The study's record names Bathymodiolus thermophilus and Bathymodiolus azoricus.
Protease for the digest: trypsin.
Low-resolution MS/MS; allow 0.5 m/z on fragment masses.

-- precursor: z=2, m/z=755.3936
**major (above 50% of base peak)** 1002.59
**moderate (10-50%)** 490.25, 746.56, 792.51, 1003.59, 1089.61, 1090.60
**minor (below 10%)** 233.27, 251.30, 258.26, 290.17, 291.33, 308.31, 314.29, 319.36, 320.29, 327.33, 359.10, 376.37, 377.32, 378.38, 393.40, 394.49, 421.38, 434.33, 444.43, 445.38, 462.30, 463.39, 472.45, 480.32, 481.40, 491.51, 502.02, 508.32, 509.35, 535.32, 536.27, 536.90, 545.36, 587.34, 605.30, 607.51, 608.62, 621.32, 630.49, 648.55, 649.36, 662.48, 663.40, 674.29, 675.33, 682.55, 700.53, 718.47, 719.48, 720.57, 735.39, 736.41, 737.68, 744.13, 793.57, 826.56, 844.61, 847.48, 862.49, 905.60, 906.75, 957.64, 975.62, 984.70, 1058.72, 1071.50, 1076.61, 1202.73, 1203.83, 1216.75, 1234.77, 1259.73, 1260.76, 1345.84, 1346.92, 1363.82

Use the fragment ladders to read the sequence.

Precursor neutral mass is 1508.773 Da (m/z 755.3936, charge state 2+).

y series from the C-terminal end, starting value H2O + H+ (19.018):
y? 434.33: +415.31 = an unresolved gap
y? 535.32: +100.99 = T
y? 648.55: +113.23 = L/I
y? 735.39: +86.84 = S
y? 792.51: +57.12 = G
y? 905.60: +113.09 = L/I
y? 1002.59: +96.99 = P
y? 1089.61: +87.02 = S
y? 1259.73: +170.12 = a gap, perhaps A + V, or G + L/I
Remaining mass between the last y ion and MH+: 250.05 = a gap, perhaps C + F, or C + M(+15.99), or H + L/I, or S + Y

From the N-terminus, the b series, with one proton (1.007) as its origin:
b? 308.31: +307.30 = an unresolved gap
b? 421.38: +113.07 = L/I
b? 508.32: +86.94 = S
b? 1076.61: +568.29 = an unresolved gap
The whole peptide (MH+ - H2O) lies 415.16 above the last b ion, matching an unresolved gap

Given the precursor mass, the b ion at 308.31 and the y ion at 1259.73 break bonds that are 57.25 apart: G

These singly charged ions give only part of the sequence: (250.05 Da)GLSPLGSLT(415.31 Da). L is written for L/I.

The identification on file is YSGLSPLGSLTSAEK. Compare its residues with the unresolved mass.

YS weighs 250.095, for the gap of 250.05.
SAEK weighs 415.207, for the gap of 415.31.
Its calculated mass is 1508.772 Da, and the precursor gives 1508.773.

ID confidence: 99%
Fragment annotation: 258.26 y2-H2O; 290.17 b3-H2O; 308.31 b3; 393.40 a4; 421.38 b4; 434.33 y4; 480.32 a5; 490.25 b5-H2O; 502.02 y10++; 508.32 b5; 509.35 b5 M+1; 535.32 y5; 536.27 y5 M+1; 545.36 y11++; 648.55 y6; 700.53 b7-H2O; 735.39 y7; 736.41 y7 M+1; 746.56 precursor-H2O++; 792.51 y8; 793.57 y8 M+1; 905.60 y9; 906.75 y9 M+1; 984.70 y10-H2O; 1002.59 y10; 1003.59 y10 M+1; 1076.61 b11; 1089.61 y11; 1090.60 y11 M+1; 1259.73 y13; 1260.76 y13 M+1